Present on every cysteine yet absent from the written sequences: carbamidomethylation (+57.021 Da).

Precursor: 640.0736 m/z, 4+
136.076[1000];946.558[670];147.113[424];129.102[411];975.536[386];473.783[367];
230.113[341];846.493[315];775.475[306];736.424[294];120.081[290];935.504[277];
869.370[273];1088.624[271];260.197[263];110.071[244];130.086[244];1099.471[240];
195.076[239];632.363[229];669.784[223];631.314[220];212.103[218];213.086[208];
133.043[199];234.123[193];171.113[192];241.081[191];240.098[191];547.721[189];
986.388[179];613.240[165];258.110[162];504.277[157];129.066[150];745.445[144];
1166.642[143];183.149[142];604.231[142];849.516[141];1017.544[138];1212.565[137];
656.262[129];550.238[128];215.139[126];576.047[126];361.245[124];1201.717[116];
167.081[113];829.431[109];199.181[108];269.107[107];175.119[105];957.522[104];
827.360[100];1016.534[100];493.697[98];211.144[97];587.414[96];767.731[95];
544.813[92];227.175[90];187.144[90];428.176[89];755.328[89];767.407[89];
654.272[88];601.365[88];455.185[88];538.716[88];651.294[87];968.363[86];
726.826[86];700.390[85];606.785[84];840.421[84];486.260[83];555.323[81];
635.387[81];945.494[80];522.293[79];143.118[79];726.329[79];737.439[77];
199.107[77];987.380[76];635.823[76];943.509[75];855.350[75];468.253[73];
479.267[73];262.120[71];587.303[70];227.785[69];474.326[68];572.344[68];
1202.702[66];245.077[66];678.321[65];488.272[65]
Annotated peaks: 147.11: y(1) | 260.20: y(2) | 632.36: y(5) | 745.45: y(6) | 846.49: y(7) | 975.54: y(8) | 488.27: y(8)++ | 1088.62: y(9) | 544.81: y(9)++ | 1201.72: y(10) | 601.37: y(10)++ | 943.51: y(16)++ | 767.41: y(20)+++ | 258.11: b(2) | 129.10: y(1)-H2O | 130.09: y(1)-NH3 | 486.26: y(4)-H2O | 957.52: y(8)-H2O | 479.27: y(8)-H2O++ | 240.10: b(2)-H2O | 241.08: b(2)-NH3 | 654.27: b(6)-H2O | 547.72: b(10)-H2O++ | 613.24: b(11)-H2O++ | 669.78: b(12)-H2O++ | 726.33: b(13)-H2O++ | 726.83: b(13)-NH3++ | 230.11: a(2) | 635.82: prec-NH3++++ | 110.07: Imm-H
Match: QEPTTDHTDSMLLLETLKDELK, probability 90%
Mods: none; Elemental formula: C109H181N27O41S; Precursor mass error: +0.9 ppm; Share of listed intensity explained: 34%; Cleavages seen: 10 of 21; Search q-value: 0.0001; Protein match: Small kinetochore-associated protein (Knstrn, Q9D9Z1); Location: 234-255; Species: Mus musculus; Observed mass: 2556.265 Da

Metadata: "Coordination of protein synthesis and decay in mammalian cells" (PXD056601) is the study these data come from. This one is from Mus musculus. Cleaved with trypsin. Mass spectrometer Orbitrap Exploris 480, fragmentation HCD.